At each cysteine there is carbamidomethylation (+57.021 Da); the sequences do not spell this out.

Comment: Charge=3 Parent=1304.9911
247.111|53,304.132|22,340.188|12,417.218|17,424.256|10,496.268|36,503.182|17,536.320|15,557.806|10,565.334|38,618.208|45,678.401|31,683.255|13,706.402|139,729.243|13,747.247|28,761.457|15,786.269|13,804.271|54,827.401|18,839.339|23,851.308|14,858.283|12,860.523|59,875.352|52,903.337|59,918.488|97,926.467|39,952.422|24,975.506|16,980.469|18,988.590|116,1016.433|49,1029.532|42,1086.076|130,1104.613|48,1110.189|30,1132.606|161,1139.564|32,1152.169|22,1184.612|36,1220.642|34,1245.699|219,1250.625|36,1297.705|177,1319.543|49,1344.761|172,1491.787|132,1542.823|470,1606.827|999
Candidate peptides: {"RGPANPLPDTIIVM[Oxidation]DPKPEIPVVQPEEM[Oxidation]DEGVLGPM": "strong, 90%"}
Mods: oxidation on M14 and oxidation on M28 | Precursor error: +4.0 ppm | Backbone bonds with an ion: 14 of 35
Fragment assignments:
- b15, 1606.827
- b15-CH4SO, 1542.823
- b12, 1245.699
- b24^2, 1297.705
- b13, 1344.761
- b11, 1132.606
- b7, 706.402
- b14, 1491.787
- b20^2, 1086.076
- b9, 918.488
- y2, 247.111
- y12, 1319.543
- a11, 1104.613
- internal PEEM[Oxidation]D, 618.208
- b19^2, 1029.532
- internal PKPEI, 565.334
- b5, 496.268
- a7, 678.401
- internal PEEM[Oxidation]DE, 747.247
- y3, 304.132
- internal PEEM[Oxidation], 503.182
- y4, 417.218
- internal PEI, 340.188
- b11-H2O^2, 557.806
- internal PVVQ, 424.256

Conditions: The study's record names Homo sapiens and Toxoplasma gondii RH. Protease: trypsin. MS instrument: Q Exactive HF.